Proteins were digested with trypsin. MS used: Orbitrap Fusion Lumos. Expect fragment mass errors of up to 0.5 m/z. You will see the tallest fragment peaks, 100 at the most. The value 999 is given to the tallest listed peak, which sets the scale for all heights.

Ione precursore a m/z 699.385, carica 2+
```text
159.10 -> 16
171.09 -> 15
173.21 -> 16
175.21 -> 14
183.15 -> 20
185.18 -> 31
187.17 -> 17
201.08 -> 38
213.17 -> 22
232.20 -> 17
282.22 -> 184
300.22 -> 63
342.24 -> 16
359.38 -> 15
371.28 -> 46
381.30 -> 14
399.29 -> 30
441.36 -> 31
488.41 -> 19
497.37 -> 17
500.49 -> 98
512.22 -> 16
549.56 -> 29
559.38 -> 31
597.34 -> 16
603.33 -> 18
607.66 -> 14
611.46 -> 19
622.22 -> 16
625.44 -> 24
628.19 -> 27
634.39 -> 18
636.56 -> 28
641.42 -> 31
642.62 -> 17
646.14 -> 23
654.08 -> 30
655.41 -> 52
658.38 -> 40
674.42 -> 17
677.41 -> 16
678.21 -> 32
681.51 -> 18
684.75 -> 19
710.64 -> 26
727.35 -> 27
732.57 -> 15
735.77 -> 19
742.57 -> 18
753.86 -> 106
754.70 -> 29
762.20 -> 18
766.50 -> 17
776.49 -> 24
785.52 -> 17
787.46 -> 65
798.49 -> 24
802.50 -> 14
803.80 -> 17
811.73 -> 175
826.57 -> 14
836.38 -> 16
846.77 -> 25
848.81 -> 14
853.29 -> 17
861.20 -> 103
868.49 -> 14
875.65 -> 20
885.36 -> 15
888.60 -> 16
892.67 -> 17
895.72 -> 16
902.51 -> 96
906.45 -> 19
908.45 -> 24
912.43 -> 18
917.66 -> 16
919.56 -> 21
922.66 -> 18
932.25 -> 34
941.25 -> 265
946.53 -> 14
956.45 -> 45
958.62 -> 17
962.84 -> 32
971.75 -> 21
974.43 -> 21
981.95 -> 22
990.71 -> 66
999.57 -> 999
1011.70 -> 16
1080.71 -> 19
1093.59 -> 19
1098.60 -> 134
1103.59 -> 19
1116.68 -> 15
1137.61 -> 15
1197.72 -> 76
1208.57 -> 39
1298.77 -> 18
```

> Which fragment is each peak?
ion	m/z
b2-H2O	183.15
b2	201.08
b3-H2O	282.22
b3	300.22
a4	371.28
b4	399.29
y9++	500.49
y5	559.38
y6-NH3	641.42
y6	658.38
y7	787.46
y8	902.51
y9	999.57
y10	1098.60
y11	1197.72

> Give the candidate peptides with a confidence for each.
1. VTVVPDEVAEIAR (confidence 99%)

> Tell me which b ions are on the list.
b2, b3 and b4.